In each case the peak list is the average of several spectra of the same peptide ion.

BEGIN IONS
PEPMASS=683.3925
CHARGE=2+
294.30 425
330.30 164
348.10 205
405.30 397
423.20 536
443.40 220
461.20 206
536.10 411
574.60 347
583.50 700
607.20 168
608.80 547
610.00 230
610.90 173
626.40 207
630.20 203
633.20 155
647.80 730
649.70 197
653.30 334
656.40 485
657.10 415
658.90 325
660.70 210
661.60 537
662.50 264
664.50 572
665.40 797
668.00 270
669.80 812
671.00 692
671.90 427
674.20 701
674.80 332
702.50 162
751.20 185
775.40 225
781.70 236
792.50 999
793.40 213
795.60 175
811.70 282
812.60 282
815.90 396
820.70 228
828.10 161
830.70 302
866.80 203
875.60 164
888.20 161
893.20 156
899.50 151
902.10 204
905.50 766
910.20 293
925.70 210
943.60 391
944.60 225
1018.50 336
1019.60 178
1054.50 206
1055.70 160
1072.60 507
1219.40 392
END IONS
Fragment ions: 294.30 -> y2 | 423.20 -> y3 | 536.10 -> y4 | 664.50 -> y5 | 792.50 -> y6 | 905.50 -> y7 | 1018.50 -> y8 | 583.50 -> y9^2+ | 348.10 -> b3 | 461.20 -> b4 | 702.50 -> b6 | 943.60 -> b8 | 1072.60 -> b9 | 775.40 -> y6-NH3 | 330.30 -> b3-H2O | 443.40 -> b4-H2O | 1054.50 -> b9-H2O | 674.20 -> p-H2O^2+ | 793.40 -> y6 M+1 | 944.60 -> b8 M+1 | 1019.60 -> y8 M+1 | 1055.70 -> b9-H2O M+1
Sequence: ISFLLQQLEFK [very high]
Elemental formula: C66H104N14O17; Share of listed intensity explained: 39%; Backbone bonds with an ion: 8 of 10; Source protein: Protein kinase C-like 2 (pck2, P36583)

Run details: The biological material was derived from Schizosaccharomyces pombe. The technique used to fragment the peptides was CID. MS2 resolution: low (0.5 m/z tolerance).